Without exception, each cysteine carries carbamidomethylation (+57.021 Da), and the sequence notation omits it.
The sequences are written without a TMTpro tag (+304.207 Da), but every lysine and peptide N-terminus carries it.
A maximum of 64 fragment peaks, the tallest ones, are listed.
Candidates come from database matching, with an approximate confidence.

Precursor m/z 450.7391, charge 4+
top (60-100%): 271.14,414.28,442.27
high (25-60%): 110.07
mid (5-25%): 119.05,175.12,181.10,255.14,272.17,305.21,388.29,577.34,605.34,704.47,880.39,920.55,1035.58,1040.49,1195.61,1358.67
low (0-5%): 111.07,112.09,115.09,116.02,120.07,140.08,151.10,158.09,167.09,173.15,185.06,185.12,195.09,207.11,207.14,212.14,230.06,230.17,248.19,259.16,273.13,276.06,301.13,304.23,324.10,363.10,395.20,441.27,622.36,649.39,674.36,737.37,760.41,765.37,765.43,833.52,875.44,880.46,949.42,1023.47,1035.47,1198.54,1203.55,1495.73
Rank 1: HYCDSEKPR
Est. probability: 99%
Modifications: only the fixed ones
Theoretical neutral mass: 1798.9281 Da
Bond coverage: 8 of 8
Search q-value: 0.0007
Matched peaks: imm H at 110.07, imm R-NH3 at 112.09, y1-NH3 at 158.09, y1 at 175.12, y2-NH3 at 255.14, y2 at 272.17, int. CD at 276.06, cleaved tag at 305.21, int. YC at 324.10, int. CDS at 363.10, a1 at 414.28, b1 at 442.27, a2 at 577.34, b2 at 605.34, int. SEK at 649.39, y3 at 704.47, a3 at 737.37, b3 at 765.37, y4 at 833.52, b4 at 880.39, y5 at 920.55, b5-H2O at 949.42, y6 at 1035.58, y7 at 1195.61, y8 at 1358.67

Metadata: The sample originates from Homo sapiens. Experimental condition: strain: HepaRG. Proteins were subjected to digestion with trypsin.